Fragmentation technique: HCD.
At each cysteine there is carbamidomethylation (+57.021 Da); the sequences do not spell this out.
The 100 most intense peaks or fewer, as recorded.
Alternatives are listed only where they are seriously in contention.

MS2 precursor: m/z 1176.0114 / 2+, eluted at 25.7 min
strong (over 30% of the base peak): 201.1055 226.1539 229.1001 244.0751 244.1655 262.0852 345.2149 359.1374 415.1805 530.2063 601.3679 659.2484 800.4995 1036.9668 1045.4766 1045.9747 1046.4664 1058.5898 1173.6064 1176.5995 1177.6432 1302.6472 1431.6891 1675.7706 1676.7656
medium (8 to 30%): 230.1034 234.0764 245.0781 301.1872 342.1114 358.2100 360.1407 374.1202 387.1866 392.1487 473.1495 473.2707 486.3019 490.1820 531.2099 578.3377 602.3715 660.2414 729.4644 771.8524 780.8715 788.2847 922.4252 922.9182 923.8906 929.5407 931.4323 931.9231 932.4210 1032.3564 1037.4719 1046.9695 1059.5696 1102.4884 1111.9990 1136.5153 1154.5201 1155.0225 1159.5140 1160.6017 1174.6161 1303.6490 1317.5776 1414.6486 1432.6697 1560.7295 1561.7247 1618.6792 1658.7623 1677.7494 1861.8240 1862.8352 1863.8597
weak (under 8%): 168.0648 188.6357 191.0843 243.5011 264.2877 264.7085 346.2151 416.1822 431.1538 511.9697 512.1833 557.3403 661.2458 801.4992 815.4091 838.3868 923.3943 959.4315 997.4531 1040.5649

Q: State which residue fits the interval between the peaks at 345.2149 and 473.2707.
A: The match is glutamine (Q): gap 128.0558, residue mass 128.0586.

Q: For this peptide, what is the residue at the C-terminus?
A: Lysine, K.

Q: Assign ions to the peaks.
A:
mz,ion
244.1655,y2
345.2149,y3
473.2707,y4
601.3679,y5
729.4644,y6
800.4995,y7
929.5407,y8
1058.5898,y9
1173.6064,y10
1302.6472,y11
1431.6891,y12
1560.7295,y13
780.8715,y13²⁺
1675.7706,y14
838.3868,y14²⁺
1861.8240,y15
931.4323,y15²⁺
1045.4766,y17²⁺
262.0852,b2
359.1374,b3
490.1820,b4
226.1539,y2-H2O
1040.5649,y9-H2O
1414.6486,y12-NH3
771.8524,y13-H2O²⁺
1658.7623,y14-NH3
922.4252,y15-H2O²⁺
1036.9668,y17-NH3²⁺
1102.4884,y18-NH3²⁺
244.0751,b2-H2O
201.1055,internal-MP-CO
229.1001,internal-MP
245.0781,internal-DE
358.2100,internal-KQT
360.1407,internal-MPM
374.1202,internal-DEE
415.1805,internal-PMW
431.1538,internal-WDE
486.3019,internal-KKQT
530.2063,internal-PMWD
659.2484,internal-PMWDE
230.1034,internal-MP iso1
346.2151,y3 iso1
416.1822,internal-PMW iso1
531.2099,internal-PMWD iso1
602.3715,y5 iso1
801.4992,y7 iso1
1037.4719,y17-NH3²⁺ iso1
1045.9747,y17²⁺ iso1
1174.6161,y10 iso1
1303.6490,y11 iso1
1561.7247,y13 iso1
1676.7656,y14 iso1
1862.8352,y15 iso1

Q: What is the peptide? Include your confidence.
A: [+43.0058]-SMPMWDEEEDEEAKKQTPK - 99%

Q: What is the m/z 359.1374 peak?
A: m/z 359.1374 is due to b3, that is, the first 3 residues (SMP), charge 1+.

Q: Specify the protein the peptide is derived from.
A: Filamin-A (FLNA, P21333), residues 151 to 169.